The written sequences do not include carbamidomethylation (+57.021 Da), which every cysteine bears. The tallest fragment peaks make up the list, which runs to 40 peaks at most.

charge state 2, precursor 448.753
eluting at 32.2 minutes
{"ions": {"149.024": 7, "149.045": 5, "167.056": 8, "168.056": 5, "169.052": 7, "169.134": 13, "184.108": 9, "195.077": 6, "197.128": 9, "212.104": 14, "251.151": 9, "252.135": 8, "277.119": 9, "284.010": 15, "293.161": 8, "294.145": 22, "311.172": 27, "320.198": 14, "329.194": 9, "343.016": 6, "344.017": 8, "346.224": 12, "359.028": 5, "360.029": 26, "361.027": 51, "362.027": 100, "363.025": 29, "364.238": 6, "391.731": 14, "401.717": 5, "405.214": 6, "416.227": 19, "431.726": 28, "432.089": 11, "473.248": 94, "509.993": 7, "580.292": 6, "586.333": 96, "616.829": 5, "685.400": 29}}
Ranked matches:
  NPVLGSGPR | high, 99%
Intensity explained: 48%
Source protein: Uncharacterized protein C19orf44 (C19orf44, Q9H6X5)
Position in protein: 67-75
Assigned peaks:
| m/z | ion |
|---|---|
| 169.134 | PV-CO internal |
| 184.108 | a2 |
| 195.077 | b2-NH3 |
| 197.128 | PV internal |
| 212.104 | b2 |
| 293.161 | b3-H2O |
| 294.145 | b3-NH3 |
| 311.172 | b3 |
| 329.194 | y3 |
| 391.731 | y8++ |
| 416.227 | y4 |
| 473.248 | y5 |
| 586.333 | y6 |
| 685.400 | y7 |

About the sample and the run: Biological source: Homo sapiens. Fragmentation was done with HCD.